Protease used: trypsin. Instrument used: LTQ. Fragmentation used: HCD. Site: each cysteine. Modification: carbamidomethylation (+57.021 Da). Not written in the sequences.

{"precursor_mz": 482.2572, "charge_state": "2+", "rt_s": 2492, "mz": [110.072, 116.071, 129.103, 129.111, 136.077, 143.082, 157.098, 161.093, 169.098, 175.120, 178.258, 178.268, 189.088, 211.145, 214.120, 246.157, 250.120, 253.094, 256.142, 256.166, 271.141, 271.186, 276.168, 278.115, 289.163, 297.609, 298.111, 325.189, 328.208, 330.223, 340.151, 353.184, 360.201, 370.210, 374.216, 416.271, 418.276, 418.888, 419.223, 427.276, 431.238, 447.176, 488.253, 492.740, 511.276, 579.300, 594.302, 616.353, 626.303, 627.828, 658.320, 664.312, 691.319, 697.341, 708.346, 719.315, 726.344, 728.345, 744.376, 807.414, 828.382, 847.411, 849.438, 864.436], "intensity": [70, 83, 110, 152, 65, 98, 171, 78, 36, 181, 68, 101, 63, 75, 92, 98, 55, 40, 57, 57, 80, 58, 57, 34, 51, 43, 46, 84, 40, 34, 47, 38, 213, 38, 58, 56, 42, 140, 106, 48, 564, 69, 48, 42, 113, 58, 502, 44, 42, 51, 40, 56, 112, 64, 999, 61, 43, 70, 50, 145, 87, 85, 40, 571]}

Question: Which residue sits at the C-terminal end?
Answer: That is arginine (R).

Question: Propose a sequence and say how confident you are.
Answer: VGVNYAANR, 0.99

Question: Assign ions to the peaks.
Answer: a2 129.103, Imm-Y 136.077, internal AA 143.082, b2 157.098, y1 175.120, internal VN 214.120, internal NY-CO 250.120, b3 256.166, internal GVN 271.141, internal NY 278.115, y2 289.163, b4-NH3 353.184, y3 360.201, b4 370.210, y4 431.238, y5 594.302, b7-NH3 658.320, y6-NH3 691.319, y6 708.346, y7 807.414, y8-NH3 847.411, y8 864.436

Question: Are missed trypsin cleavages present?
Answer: Count: 0.

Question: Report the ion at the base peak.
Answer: The ion y6 gives the peak at m/z 708.346; it corresponds to the last 6 residues (NYAANR), charge 1+.

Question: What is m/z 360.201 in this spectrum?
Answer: m/z 360.201: y3, the last 3 residues (ANR), charge 1+.

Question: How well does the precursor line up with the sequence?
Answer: Compared with the calculated m/z (482.2540), the error amounts to +6.7 ppm.